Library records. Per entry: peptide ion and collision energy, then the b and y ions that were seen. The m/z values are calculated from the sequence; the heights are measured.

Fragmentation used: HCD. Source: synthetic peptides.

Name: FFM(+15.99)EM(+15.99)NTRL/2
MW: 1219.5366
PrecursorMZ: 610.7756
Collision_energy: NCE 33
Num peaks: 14
132.102 5 y1
288.203 21 y2
295.144 55 b2
389.251 26 y3
390.189 3 y6++
442.180 34 b3
463.707 42 y7++
503.294 47 y4
537.241 38 y8++
571.222 3 b4
650.329 45 y5
779.372 100 y6
926.407 92 y7
1073.475 12 y8

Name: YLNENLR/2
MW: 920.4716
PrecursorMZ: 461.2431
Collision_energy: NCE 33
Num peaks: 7
175.119 9 y1
277.155 6 b2
288.203 2 y2
402.246 9 y3
531.289 12 y4
645.331 100 y5
758.416 30 y6

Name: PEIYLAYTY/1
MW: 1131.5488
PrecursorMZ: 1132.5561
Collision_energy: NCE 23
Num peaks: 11
227.103 6 b2
340.187 22 b3
446.192 2 y3
503.250 27 b4
616.334 46 b5
630.313 6 y5
687.371 100 b6
793.377 8 y6
850.435 84 b7
906.461 4 y7
951.482 50 b8

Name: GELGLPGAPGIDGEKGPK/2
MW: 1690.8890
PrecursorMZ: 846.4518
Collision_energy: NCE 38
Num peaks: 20
147.113 8 y1
187.071 51 b2
244.166 19 y2
300.155 30 b3
301.187 46 y3
357.177 46 b4
429.282 41 y4
470.261 2 b5
499.269 28 y10++
534.788 4 y11++
558.325 7 y5
611.825 5 y13++
615.346 71 y6
730.373 32 y7
843.457 9 y8
900.479 25 y9
997.531 100 y10
1068.568 10 y11
1125.590 12 y12
1222.643 47 y13

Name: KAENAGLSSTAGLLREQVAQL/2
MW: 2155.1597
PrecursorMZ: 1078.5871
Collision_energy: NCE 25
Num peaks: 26
260.160 5 y2
329.182 9 b3
331.198 5 y3
443.225 7 b4
514.262 9 b5
558.325 4 y5
571.283 4 b6
684.367 26 b7
771.400 12 b8
843.468 8 y7
858.432 6 b9
863.958 23 b17++
913.492 63 b18++
949.010 65 b19++
956.552 10 y8
959.479 10 b10
979.021 4 y19++
1013.040 100 b20++
1014.540 8 y20++
1030.516 15 b11
1126.658 18 y10
1197.695 13 y11
1200.622 5 b13
1298.743 7 y12
1385.775 8 y13
1472.807 11 y14

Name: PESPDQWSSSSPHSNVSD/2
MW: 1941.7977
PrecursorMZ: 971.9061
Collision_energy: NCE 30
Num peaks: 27
221.077 9 y2
227.103 40 b2
314.135 100 b3
320.145 5 y3
521.220 6 y5
526.214 23 b5
654.273 26 b6
658.279 22 y6
711.800 13 b13++
755.332 92 y7
812.337 29 b15++
815.342 42 y15++
840.352 19 b7
842.364 20 y8
861.871 20 b16++
905.387 5 b17++
927.384 5 b8
929.396 18 y9
1016.428 28 y10
1101.448 4 b10
1103.460 56 y11
1188.480 6 b11
1289.539 36 y12
1417.598 6 y13
1422.592 4 b13
1532.625 3 y14
1629.678 22 y15

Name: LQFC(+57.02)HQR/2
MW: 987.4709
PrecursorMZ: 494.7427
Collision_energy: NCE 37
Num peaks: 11
175.119 23 y1
242.150 27 b2
300.637 8 y4++
303.178 21 y2
374.171 7 y5++
389.218 2 b3
438.201 2 y6++
440.236 30 y3
600.267 42 y4
747.336 100 y5
875.394 15 y6

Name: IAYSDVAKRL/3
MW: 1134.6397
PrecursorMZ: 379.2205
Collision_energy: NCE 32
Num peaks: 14
185.128 9 b2
244.171 1 y4++
288.203 6 y2
293.705 8 y5++
351.219 7 y6++
394.735 26 y7++
416.298 15 y3
476.267 14 y8++
487.335 49 y4
511.785 4 y9++
586.404 48 y5
701.430 41 y6
788.462 100 y7
951.526 4 y8

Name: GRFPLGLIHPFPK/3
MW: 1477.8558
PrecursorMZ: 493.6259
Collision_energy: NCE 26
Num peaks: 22
147.113 20 y1
244.166 53 y2
313.176 47 y5++
314.682 7 b6++
361.198 20 b3
369.719 20 y6++
371.224 27 b7++
391.234 13 y3
454.771 13 y8++
488.287 100 y4
496.295 87 b9++
544.822 13 b10++
571.335 7 b5
618.356 87 b11++
625.346 40 y5
628.357 40 b6
666.882 7 b12++
711.424 53 y12++
738.430 20 y6
741.441 53 b7
854.525 47 b8
908.535 13 y8

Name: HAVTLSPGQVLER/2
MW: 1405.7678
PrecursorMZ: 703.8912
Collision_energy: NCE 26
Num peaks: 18
175.119 6 y1
209.103 100 b2
308.172 41 b3
409.219 14 b4
417.246 2 y3
516.314 2 y4
522.303 26 b5
609.336 26 b6
701.394 3 y6
798.447 63 y7
885.479 67 y8
891.468 2 b9
990.537 1 b10
998.563 26 y9
1099.611 71 y10
1198.679 85 y11
1232.663 3 b12
1269.716 22 y12